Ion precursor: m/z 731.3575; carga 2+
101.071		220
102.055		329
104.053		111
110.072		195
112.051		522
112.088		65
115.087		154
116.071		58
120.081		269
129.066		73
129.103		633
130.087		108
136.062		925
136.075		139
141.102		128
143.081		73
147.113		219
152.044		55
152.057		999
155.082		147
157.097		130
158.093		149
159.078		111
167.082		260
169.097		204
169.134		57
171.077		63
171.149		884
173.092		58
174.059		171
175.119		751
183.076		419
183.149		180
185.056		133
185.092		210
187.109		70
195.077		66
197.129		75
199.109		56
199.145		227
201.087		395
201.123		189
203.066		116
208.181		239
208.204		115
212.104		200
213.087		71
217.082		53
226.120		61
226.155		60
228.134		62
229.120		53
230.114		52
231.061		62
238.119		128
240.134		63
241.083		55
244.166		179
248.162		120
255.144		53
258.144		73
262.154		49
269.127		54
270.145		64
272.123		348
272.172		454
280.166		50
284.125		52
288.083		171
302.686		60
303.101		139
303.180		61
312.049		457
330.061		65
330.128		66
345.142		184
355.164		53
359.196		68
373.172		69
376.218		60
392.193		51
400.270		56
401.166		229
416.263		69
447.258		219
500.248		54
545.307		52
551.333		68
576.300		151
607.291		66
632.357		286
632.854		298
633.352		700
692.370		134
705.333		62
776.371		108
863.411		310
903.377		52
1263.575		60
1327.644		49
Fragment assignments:
  147.113 y1 +K
  248.162 y2 +T
  376.218 y3 +Q
  447.258 y4 +A
  576.300 y5 +E
  705.333 y6 +E
  776.371 y7 +A
  863.411 y8 +S
  1263.575 y12
  199.145 b2 +VV
  129.103 y1-H2O
  130.087 y1-NH3
  359.196 y3-NH3
  171.149 a2
  101.071 Imm-Q
  102.055 Imm-E
Proposed sequence: VVDDGLSAEEAQTK
Chance of being right: 0.90
Modifications: none
Chemical formula: C60H100N16O26
Theoretical neutral mass: 1460.6995 Da
Precursor error: +0.7 ppm
Explained intensity: 21%
Bond coverage: 9 of 13
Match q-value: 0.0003
From protein: ACB domain-containing protein (NCU06346, Q7S9W0)
Position in protein: 62-75

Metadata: In terms of species, the sample is from Neurospora crassa. Conditions of this sample: strain: FGSC 2489; genotype: wild type; medium: Vogel's salts, pre-grown on 2% sucrose; treatment: D-glucose; dose: 2 mM; time: 2 minute; extract: IMAC phosphopeptide enrichment. The peptides come from proteins digested with trypsin. The instrument used was Q Exactive.